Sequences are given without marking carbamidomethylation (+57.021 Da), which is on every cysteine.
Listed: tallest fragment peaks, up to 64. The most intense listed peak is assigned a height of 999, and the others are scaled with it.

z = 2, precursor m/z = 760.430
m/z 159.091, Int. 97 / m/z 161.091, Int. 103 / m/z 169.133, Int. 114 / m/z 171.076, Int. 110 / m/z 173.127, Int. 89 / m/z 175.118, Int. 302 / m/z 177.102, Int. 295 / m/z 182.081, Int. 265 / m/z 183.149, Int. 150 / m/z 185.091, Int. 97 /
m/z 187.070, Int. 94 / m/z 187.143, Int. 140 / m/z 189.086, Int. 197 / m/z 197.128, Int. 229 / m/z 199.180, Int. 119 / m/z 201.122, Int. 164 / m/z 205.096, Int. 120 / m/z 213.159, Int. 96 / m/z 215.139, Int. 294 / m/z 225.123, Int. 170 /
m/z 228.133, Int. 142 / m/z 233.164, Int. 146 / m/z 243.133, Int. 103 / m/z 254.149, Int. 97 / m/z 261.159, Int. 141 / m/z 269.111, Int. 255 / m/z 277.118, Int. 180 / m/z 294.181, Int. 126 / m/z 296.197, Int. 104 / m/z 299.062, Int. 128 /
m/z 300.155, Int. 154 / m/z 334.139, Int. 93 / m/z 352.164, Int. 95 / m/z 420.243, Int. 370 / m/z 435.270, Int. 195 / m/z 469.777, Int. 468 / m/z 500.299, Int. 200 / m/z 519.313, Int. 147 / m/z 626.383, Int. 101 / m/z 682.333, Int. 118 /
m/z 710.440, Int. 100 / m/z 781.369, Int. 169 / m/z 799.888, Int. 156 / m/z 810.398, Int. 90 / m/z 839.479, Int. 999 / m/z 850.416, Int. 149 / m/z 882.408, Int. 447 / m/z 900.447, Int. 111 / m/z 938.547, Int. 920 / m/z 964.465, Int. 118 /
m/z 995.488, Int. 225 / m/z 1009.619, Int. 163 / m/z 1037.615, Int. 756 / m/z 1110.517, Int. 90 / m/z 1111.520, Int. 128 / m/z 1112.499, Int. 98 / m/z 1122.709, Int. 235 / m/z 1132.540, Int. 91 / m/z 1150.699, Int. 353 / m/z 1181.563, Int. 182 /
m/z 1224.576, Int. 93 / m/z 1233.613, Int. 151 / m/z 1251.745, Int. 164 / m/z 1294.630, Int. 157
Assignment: RVIMPLEVVLTSY
How sure: very strong
Molecular formula: C70H118N16O19S
Calculated mass: 1518.8480 Da
Matched intensity: 43%
Bonds covered: 8 of 12
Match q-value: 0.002
Peak assignments: 839.48 = b(7), 938.55 = b(8), 1037.62 = b(9), 469.78 = b(8)²⁺, 420.24 = b(7)²⁺, 1150.70 = b(10), 182.08 = y(1), 269.11 = y(2), 1122.71 = a(10), 500.30 = b(4), 1251.75 = b(11), 1009.62 = a(9), 519.31 = b(9)²⁺, 626.38 = b(11)²⁺, 710.44 = b(6)

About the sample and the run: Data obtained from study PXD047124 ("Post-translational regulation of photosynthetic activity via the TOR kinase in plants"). Sample organism: Nicotiana benthamiana. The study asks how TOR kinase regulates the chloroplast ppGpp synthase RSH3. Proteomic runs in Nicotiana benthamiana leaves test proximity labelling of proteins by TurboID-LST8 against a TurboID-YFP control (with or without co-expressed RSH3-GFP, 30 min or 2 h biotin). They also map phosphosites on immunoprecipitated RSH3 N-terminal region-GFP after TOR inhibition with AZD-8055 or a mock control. The sample: material: leaf; treatment: AZD-8055 (TOR inhibitor); dose: 10 µM. Protease for the digest: trypsin. The spectra come from Q Exactive, and fragmentation was by HCD.